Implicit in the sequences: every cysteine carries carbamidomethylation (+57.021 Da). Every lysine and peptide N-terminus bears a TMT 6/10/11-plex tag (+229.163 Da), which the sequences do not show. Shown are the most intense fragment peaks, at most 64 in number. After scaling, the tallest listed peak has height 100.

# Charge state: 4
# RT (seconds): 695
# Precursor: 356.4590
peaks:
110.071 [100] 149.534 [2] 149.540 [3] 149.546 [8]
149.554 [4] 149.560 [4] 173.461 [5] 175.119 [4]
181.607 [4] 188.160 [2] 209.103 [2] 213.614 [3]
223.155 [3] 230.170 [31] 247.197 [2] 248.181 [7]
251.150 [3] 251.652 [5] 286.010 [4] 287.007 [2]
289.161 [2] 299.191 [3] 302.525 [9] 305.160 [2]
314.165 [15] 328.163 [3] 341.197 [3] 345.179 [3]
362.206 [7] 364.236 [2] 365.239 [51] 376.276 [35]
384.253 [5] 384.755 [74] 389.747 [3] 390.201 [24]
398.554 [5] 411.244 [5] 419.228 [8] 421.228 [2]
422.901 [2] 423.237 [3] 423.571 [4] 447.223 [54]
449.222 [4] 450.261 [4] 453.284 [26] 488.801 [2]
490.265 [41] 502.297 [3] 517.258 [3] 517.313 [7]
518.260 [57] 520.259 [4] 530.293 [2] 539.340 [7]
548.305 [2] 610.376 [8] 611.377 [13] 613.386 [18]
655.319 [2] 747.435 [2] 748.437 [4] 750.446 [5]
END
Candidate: CHQKVHR (75%) / CQHKVHR (5%)
Ions assigned, assuming the first:
Imm-H	110.071
y1	175.119
whole tag	230.170
b3++	328.163
a1	362.206
y4++	384.755
b1	390.201
y3	411.244
y6++	517.313
b3	655.319

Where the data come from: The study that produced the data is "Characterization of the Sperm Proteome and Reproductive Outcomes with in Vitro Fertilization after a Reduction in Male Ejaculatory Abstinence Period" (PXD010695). Sample origin: Homo sapiens. Recorded for this sample: material: sperm from semen; clinical group: normal. Digest: trypsin. Run on Orbitrap Fusion, fragmented with HCD.